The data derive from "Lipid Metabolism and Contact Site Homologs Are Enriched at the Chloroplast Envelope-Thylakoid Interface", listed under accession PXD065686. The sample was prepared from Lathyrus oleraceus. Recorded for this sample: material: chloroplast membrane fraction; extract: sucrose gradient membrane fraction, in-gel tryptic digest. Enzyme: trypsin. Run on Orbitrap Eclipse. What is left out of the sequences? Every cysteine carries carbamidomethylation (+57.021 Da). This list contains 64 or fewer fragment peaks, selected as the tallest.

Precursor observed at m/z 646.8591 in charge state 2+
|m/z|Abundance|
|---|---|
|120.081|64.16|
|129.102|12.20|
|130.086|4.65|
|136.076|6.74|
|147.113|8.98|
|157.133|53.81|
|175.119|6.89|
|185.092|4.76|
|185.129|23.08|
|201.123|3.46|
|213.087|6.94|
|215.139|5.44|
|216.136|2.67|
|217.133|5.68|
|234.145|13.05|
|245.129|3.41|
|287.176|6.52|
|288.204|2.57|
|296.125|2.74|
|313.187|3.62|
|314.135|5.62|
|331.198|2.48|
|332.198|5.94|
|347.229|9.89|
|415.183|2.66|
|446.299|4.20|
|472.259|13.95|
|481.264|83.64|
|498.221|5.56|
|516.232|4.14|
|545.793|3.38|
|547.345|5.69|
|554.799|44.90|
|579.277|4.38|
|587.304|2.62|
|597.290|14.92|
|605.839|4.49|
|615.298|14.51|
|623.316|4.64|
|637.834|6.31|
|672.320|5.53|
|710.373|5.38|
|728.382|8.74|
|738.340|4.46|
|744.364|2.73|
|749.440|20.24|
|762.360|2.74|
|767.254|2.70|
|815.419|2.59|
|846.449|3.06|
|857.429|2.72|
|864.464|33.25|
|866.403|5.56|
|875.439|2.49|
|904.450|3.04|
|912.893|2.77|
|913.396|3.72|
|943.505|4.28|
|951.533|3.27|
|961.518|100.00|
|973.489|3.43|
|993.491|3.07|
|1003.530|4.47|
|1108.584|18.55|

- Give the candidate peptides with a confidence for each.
  - AIFPDTTTVISK, 99%

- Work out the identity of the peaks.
  Imm-F 120.081
y(1)-H2O 129.102
y(1)-NH3 130.086
y(1) 147.113
a(2) 157.133
PD-CO internal 185.092
b(2) 185.129
TV internal 201.123
PD internal 213.087
y(2)-H2O 216.136
FP-CO internal 217.133
y(2) 234.145
FP internal 245.129
PDT-H2O internal 296.125
PDT internal 314.135
b(3) 332.198
y(3) 347.229
PDTT internal 415.183
y(4) 446.299
y(9)-H2O 2+ 472.259
y(9) 2+ 481.264
PDTTT internal 516.232
y(10)-H2O 2+ 545.793
y(5) 547.345
y(10) 2+ 554.799
PDTTTV internal 615.298
y(7) 749.440
y(8)-H2O 846.449
y(8) 864.464
y(9)-H2O 943.505
y(9) 961.518
y(10) 1108.584

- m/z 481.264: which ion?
  For m/z 481.264, the assignment is y(9) 2+: the last 9 residues (PDTTTVISK), charge 2+.